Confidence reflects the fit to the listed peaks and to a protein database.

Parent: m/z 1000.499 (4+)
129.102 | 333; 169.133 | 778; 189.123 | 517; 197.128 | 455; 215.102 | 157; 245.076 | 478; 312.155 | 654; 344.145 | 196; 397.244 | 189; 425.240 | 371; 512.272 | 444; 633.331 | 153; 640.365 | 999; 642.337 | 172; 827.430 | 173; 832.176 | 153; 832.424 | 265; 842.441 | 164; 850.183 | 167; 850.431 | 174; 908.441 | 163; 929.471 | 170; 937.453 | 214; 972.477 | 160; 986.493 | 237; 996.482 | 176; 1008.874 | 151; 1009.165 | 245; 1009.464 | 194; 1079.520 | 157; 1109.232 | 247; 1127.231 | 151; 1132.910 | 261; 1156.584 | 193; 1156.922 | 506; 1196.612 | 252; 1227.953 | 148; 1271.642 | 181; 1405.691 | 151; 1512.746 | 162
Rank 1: PVDLSKW(ox)SGPLSLQEVDEQPQHPLHVTYAGAAVDELG - toss-up
Ions assigned: 169.133 a2, 189.123 y2, 197.128 b2, 215.102 int VD, 245.076 int DE, 312.155 b3, 344.145 int EVD, 397.244 a4, 425.240 b4, 512.272 b5, 633.331 b12-H2O²⁺, 640.365 b6, 642.337 b12²⁺, 827.430 b15²⁺, 842.441 b7, 929.471 b8, 986.493 b9, 1109.232 b30³⁺, 1132.910 b31³⁺, 1156.584 b32³⁺, 1156.922 b32³⁺+i, 1196.612 b11, 1227.953 b34³⁺, 1512.746 y15

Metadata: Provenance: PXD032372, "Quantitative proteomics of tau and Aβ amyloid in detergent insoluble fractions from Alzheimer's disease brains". Organism: Homo sapiens. Experimental condition: material: frontal cortex; clinical group: Alzheimer's disease. Peptides were produced with Lys-N as the protease. Acquisition details: instrument Orbitrap Eclipse, fragmentation HCD.